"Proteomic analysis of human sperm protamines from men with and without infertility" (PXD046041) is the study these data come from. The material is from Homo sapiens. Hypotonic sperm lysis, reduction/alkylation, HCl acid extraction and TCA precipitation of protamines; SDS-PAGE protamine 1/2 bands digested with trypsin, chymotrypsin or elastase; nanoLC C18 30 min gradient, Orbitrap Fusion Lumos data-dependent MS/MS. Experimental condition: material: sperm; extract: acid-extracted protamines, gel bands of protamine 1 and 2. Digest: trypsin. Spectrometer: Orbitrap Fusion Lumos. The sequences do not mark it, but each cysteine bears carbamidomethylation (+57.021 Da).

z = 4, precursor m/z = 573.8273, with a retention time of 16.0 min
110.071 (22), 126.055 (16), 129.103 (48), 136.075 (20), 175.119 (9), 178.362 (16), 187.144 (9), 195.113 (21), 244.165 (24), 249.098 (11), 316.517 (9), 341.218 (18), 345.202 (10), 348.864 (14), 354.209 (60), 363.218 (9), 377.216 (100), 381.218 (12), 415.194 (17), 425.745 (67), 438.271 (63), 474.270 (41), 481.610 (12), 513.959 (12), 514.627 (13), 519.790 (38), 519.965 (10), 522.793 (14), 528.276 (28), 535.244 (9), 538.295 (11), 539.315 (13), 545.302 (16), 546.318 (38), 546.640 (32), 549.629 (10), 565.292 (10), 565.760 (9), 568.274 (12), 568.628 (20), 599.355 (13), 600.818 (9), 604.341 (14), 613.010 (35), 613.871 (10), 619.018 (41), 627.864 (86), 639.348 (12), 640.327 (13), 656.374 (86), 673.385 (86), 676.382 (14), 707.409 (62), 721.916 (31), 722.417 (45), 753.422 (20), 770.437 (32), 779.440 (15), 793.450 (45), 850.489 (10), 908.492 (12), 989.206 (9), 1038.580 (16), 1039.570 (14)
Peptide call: REEIKPPPPPLPPHPATPPPK, confident
Mods: none
Elemental formula: C108H170N28O27
Monoisotopic mass: 2291.2790 Da
Mass error: +0.5 ppm
Intensity explained: 77%
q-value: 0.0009
Protein match: Glyceraldehyde-3-phosphate dehydrogenase, testis-specific (GAPDHS, O14556)
Order not fixed by the main ion series: R1-E3, P13-H14, P15-A16, P20-K21
Annotation: 244.165 [y_2], 341.218 [y_3], 438.271 [y_4], 539.315 [y_5], 707.409 [y_7], 354.209 [y_7 2+], 1038.580 [y_10], 519.790 [y_10 2+], 673.385 [y_13 2+], 721.916 [y_14 2+], 481.610 [y_14 3+], 770.437 [y_15 2+], 513.959 [y_15 3+], 546.318 [y_16 3+], 415.194 [b_3], 528.276 [b_4], 656.374 [b_5], 753.422 [b_6], 377.216 [b_6 2+], 850.489 [b_7], 425.745 [b_7 2+], 474.270 [b_8 2+], 316.517 [b_8 3+], 522.793 [b_9 2+], 348.864 [b_9 3+], 381.218 [b_10 3+], 627.864 [b_11 2+], 676.382 [b_12 2+], 793.450 [b_14 2+], 619.018 [b_17 3+], 129.103 [y_1-H2O], 345.202 [y_7-H2O 2+], 639.348 [b_5-NH3], 195.113 [PP internal], 599.355 [PPPPPL internal], 110.071 [imm(H)], 722.417 [y_14 2+ 13C]